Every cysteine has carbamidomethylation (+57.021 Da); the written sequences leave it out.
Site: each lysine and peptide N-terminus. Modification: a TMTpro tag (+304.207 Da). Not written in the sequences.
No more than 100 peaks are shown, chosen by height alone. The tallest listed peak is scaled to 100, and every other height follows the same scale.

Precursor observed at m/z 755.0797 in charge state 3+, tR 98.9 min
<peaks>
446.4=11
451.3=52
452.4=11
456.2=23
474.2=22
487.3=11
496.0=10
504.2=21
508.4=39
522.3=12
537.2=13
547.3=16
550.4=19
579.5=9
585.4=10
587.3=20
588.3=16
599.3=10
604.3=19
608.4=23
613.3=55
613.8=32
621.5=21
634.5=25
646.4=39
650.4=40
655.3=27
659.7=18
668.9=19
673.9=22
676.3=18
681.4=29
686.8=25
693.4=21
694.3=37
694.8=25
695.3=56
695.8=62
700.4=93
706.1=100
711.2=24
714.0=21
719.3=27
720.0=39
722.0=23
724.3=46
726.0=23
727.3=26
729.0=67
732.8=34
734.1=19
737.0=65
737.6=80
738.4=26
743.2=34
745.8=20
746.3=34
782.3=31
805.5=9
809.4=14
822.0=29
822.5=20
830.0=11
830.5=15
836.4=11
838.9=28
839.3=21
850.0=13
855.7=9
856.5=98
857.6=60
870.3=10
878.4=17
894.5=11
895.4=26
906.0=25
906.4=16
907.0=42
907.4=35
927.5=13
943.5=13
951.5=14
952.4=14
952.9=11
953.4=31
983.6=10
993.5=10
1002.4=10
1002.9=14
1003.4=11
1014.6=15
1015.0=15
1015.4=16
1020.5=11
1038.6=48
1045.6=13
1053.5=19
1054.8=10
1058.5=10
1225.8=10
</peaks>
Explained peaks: [(856.5, "y8"), (700.4, "y6"), (857.6, "y8 iso1"), (613.3, "y12++"), (1038.6, "b6"), (646.4, "b3"), (732.8, "b11++"), (782.3, "b12++"), (953.4, "b15++"), (895.4, "b14++"), (474.2, "y4"), (587.3, "y5"), (668.9, "b9++"), (547.3, "b2"), (1014.6, "y10"), (809.4, "y15++"), (951.5, "b5"), (927.5, "y9"), (836.4, "b4")]
Suggested sequence: LEVW[Trp->Kynurenin]DSPNSAGVIIDALR (90%)
Mass error: -0.3 ppm
Intensity explained: 25%
Bond coverage: 13 of 17
Neutral mass: 2262.217 Da

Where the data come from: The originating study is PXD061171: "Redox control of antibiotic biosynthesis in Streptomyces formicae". Source organism: Streptomyces formicae. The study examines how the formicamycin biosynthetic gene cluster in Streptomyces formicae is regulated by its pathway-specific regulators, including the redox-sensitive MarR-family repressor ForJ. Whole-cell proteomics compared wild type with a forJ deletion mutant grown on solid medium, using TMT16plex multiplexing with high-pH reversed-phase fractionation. Sample conditions: material: whole-cell biomass; medium: SFM agar; time: 5 days growth. Cleavage enzyme: trypsin. For these measurements the instrument was Orbitrap Eclipse and fragmentation was done by CID. Fragment tolerance: 0.5 m/z.